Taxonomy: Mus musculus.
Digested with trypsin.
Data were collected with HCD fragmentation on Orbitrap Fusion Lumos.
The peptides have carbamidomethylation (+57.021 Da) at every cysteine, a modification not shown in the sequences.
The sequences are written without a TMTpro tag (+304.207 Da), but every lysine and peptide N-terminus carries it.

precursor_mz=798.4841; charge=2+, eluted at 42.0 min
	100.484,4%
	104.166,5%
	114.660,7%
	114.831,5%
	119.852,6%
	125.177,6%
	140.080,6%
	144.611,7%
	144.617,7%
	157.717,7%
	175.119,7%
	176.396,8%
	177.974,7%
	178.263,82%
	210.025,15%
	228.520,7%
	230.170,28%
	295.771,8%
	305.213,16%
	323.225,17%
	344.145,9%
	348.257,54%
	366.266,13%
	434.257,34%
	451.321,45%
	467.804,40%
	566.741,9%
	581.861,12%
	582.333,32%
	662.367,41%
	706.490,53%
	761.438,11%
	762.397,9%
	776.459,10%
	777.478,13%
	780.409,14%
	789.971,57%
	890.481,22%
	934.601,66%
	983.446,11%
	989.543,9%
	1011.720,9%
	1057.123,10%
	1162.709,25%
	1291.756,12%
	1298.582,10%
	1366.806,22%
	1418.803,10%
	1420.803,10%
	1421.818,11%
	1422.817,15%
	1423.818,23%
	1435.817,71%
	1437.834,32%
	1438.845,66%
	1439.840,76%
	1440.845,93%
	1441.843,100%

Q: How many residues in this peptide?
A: Number of residues: 8.

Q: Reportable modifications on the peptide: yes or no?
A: No, nothing to report.

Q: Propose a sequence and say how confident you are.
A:
1) EIDVEVRK - fairly confident

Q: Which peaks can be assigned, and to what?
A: 451.32 = y1, 706.49 = y3, 934.60 = y5, 467.80 = y5 2+, 1162.71 = y7, 581.86 = y7 2+, 434.26 = b1, 662.37 = b3, 761.44 = b4, 890.48 = b5, 989.54 = b6, 789.97 = precursor-NH3 2+, 344.15 = internal DVE, 305.21 = intact tag

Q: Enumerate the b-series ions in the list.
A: b1, b3, b4, b5 and b6.